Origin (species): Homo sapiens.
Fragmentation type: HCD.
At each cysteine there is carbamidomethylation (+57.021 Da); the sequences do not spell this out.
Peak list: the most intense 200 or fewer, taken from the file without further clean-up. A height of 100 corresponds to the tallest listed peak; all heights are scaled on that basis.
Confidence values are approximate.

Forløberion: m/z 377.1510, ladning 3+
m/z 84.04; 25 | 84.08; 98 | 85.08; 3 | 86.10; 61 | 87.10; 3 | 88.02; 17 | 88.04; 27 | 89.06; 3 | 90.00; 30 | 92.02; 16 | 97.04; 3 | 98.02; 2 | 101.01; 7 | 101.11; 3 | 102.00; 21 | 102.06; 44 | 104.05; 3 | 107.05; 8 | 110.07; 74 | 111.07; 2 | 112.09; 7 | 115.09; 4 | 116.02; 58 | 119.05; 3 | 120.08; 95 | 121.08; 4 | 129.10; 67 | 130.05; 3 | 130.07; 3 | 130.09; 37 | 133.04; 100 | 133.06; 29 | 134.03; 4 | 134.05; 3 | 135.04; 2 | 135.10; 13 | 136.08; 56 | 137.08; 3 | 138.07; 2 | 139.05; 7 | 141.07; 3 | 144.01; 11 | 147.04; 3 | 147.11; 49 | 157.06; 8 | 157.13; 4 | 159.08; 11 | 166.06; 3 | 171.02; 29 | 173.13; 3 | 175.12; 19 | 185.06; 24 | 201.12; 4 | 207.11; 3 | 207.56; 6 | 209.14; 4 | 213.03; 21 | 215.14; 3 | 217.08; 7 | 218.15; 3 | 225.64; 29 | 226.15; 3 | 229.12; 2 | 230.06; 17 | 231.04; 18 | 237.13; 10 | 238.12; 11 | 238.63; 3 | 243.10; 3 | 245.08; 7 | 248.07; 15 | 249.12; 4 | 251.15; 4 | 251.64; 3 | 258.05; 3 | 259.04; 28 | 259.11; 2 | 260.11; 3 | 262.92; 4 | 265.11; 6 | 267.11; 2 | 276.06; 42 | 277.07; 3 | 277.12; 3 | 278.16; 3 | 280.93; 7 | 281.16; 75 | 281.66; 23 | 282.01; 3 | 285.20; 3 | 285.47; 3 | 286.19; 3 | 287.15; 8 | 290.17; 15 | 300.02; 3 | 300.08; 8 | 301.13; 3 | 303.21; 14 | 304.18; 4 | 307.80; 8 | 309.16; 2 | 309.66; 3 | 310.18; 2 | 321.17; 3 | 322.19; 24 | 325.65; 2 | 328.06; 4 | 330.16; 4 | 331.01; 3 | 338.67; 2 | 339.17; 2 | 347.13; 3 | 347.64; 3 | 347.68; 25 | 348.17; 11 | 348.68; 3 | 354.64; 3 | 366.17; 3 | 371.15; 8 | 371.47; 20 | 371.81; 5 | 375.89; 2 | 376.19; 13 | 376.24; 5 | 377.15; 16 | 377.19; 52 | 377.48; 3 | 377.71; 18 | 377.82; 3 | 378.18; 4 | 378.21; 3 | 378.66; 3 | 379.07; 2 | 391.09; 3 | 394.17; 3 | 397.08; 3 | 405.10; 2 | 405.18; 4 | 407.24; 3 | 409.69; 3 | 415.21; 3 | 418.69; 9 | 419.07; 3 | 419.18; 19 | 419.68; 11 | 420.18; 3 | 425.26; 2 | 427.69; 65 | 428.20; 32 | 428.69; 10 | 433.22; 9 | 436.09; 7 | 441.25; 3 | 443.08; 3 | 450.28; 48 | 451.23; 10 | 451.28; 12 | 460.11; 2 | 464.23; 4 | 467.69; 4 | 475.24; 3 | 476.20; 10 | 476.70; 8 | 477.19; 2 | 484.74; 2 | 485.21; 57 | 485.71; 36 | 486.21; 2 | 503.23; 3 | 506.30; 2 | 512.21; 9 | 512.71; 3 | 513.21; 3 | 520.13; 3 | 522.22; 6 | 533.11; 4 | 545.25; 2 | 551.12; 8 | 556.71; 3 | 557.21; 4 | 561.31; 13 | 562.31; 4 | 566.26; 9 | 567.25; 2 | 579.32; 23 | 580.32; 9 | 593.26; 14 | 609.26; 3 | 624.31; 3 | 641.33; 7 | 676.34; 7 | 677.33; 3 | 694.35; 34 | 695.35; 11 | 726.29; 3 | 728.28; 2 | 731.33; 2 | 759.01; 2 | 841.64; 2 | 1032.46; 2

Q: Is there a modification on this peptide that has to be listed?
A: No, none.

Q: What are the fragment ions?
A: 147.11 -> y1, 303.21 -> y2, 450.28 -> y3, 225.64 -> y3++, 579.32 -> y4, 290.17 -> y4++, 694.35 -> y5, 347.68 -> y5++, 427.69 -> y6++, 285.47 -> y6+++, 485.21 -> y7++, 276.06 -> b2, 436.09 -> b3, 551.12 -> b4, 129.10 -> y1-H2O, 130.09 -> y1-NH3, 285.20 -> y2-H2O, 286.19 -> y2-NH3, 561.31 -> y4-H2O, 281.16 -> y4-H2O++, 676.34 -> y5-H2O, 338.67 -> y5-H2O++, 339.17 -> y5-NH3++, 418.69 -> y6-H2O++, 419.18 -> y6-NH3++, 476.20 -> y7-H2O++, 476.70 -> y7-NH3++, 258.05 -> b2-H2O, 533.11 -> b4-H2O, 133.04 -> a1, 248.07 -> a2, 371.15 -> prec-H2O+++, 371.47 -> prec-NH3+++, 377.15 -> prec+++, 217.08 -> DE-CO internal, 245.08 -> DE internal, 249.12 -> EF-CO internal, 259.11 -> EF-H2O internal, 277.12 -> EF internal, 304.18 -> FR internal, 391.09 -> DCD internal, 405.10 -> CDE internal, 415.21 -> EFR-H2O internal, 433.22 -> EFR internal, 520.13 -> DCDE internal, 84.04 -> imm(E-H2O), 84.08 -> imm(K-NH3), 88.04 -> imm(D), 101.11 -> imm(K), 102.06 -> imm(E), 112.09 -> imm(R-NH3), 120.08 -> imm(F), 85.08 -> imm(K-NH3) isotope, 121.08 -> imm(F) isotope, 134.05 -> a1 isotope, 226.15 -> y3++ isotope, 277.07 -> b2 isotope, 281.66 -> y4-H2O++ isotope, 371.81 -> prec-NH3+++ isotope, 377.48 -> prec+++ isotope, 377.82 -> prec+++ 2nd isotope, 419.68 -> y6-NH3++ isotope, 420.18 -> y6-NH3++ 2nd isotope, 428.20 -> y6++ isotope, 451.28 -> y3 isotope, 477.19 -> y7-NH3++ isotope, 485.71 -> y7++ isotope, 486.21 -> y7++ 2nd isotope, 562.31 -> y4-H2O isotope, 580.32 -> y4 isotope, 695.35 -> y5 isotope

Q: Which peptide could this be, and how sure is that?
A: CDCDEFRK - 0.99